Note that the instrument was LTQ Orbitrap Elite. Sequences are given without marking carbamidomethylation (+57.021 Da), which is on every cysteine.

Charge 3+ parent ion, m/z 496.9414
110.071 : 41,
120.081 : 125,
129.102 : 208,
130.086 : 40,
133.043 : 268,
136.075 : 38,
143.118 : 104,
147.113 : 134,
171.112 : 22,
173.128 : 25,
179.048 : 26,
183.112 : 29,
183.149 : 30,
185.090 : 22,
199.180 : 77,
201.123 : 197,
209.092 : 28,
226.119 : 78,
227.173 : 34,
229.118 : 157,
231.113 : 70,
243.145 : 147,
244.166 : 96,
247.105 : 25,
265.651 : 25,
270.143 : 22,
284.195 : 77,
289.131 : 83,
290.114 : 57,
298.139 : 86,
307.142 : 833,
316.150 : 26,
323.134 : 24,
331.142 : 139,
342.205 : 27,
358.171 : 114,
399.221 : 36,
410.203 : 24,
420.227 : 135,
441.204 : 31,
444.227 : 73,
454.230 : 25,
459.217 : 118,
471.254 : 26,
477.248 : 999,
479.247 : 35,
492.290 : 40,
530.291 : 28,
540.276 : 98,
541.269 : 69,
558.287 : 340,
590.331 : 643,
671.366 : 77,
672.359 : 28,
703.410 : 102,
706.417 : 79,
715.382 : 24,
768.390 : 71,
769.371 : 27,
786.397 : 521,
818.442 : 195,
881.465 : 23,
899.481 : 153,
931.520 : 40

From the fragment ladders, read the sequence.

The precursor m/z of 496.9414 at charge 3+ translates to a neutral mass of 1487.802 Da.

y ions read from the C-terminal end; the starting point is water plus a proton (19.018):
y1 147.113: +128.095 = K
y2 307.142: +160.029 = C(+57.02)
y3 420.227: +113.085 = L/I
y4 477.248: +57.021 = G
y5 590.331: +113.083 = L/I
y6 703.410: +113.079 = L/I
y7 818.442: +115.032 = D
y8 931.520: +113.078 = L/I
Difference between MH+ and the last y ion: 557.29 = an unread stretch

The b-ion series, read from the N-terminus, with a start of 1.007 (one proton):
b2 243.145: +242.138 = maybe E + L/I, or K + N; order not shown
b3 358.171: +115.026 = D
b4 459.217: +101.046 = T
b5 558.287: +99.070 = V
b6 671.366: +113.079 = L/I
b7 786.397: +115.031 = D
b8 899.481: +113.084 = L/I

What the steps support is [gap 242.138]DTVLDLLGLCK; they leave the rest open. I and L are not distinguished.

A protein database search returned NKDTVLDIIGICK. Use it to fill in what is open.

NK weighs 242.138, for the gap of 242.138.
Calculated mass 1487.802 Da; observed 1487.802 Da.

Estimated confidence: 99%
Peak assignments: 129.102 y(1)-H2O | 130.086 y(1)-NH3 | 133.043 immonium C(cam) | 143.118 internal-IG-CO | 147.113 y(1) | 171.112 internal-IG | 173.128 internal-TV-CO | 183.112 internal-TV-H2O | 199.180 internal-II-CO | 201.123 internal-TV | 226.119 b(2)-NH3 | 227.173 internal-II | 229.118 internal-LD | 243.145 b(2) | 284.195 internal-IIG | 289.131 y(2)-H2O | 290.114 y(2)-NH3 | 298.139 internal-DTV-H2O | 307.142 y(2) | 316.150 internal-DTV | 331.142 internal-GIC | 342.205 internal-LDI | 358.171 b(3) | 399.221 internal-DIIG | 420.227 y(3) | 441.204 b(4)-H2O | 444.227 internal-IGIC | 459.217 b(4) | 477.248 y(4) | 530.291 a(5) | 540.276 b(5)-H2O | 558.287 b(5) | 590.331 y(5) | 671.366 b(6) | 672.359 b(6) M+1 | 703.410 y(6) | 768.390 b(7)-H2O | 769.371 b(7)-NH3 | 786.397 b(7) | 818.442 y(7) | 881.465 b(8)-H2O | 899.481 b(8) | 931.520 y(8)